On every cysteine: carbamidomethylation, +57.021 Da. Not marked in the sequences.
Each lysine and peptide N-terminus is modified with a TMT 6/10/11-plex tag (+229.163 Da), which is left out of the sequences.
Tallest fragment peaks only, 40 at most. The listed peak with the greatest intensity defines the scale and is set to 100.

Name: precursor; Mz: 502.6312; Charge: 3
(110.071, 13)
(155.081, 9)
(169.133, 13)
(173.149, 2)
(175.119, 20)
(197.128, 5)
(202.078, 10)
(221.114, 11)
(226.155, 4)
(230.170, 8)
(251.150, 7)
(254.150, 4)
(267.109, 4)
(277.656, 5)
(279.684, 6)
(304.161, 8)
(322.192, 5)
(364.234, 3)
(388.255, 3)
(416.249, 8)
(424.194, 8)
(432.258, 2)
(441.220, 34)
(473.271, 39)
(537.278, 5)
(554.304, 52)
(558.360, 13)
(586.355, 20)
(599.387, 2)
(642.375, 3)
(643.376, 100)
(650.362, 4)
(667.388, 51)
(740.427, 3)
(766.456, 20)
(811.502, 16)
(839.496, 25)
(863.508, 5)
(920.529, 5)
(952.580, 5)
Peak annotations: y1 +R = 175.119, y2 +E = 304.161, y3 +H = 441.220, y3^2+ = 221.114, y4 +L = 554.304, y4^2+ = 277.656, y5 +I = 667.388, y6 +V = 766.456, y7 +P = 863.508, y7^2+ = 432.258, y8 +G = 920.529, b1 +W = 416.249, b2 +G = 473.271, b3 +I = 586.355, b4 +G = 643.376, b5 +P = 740.427, b6 +V = 839.496, b7 +I = 952.580, y3-17 = 424.194, y4-17 = 537.278, y5-17 = 650.362, a1 = 388.255, a3 = 558.360, a6 = 811.502, internal GP = 155.081, internal PV-28 = 169.133, internal PV = 197.128, internal LH = 251.150, internal GPV = 254.150, internal HE = 267.109, internal ILH = 364.234, imm(H) = 110.071, tag ion = 230.170
Match: WGIGPVILHER 0.99
Modifications: only the fixed ones; Monoisotopic mass: 1504.8717 Da; Error: +0.0 ppm; Intensity explained: 94%; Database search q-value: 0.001; Observed mass: 1504.872 Da; Order not shown by the fragments: none

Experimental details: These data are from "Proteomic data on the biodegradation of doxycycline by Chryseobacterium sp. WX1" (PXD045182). Sample organism: Chryseobacterium sp. P567. Conditions of this sample: strain: WX1; material: cells; time: 24 h; medium: doxycycline degradation medium. The protease used was trypsin. The peptide ions were fragmented by HCD; the mass spectrometer was Orbitrap Exploris 480.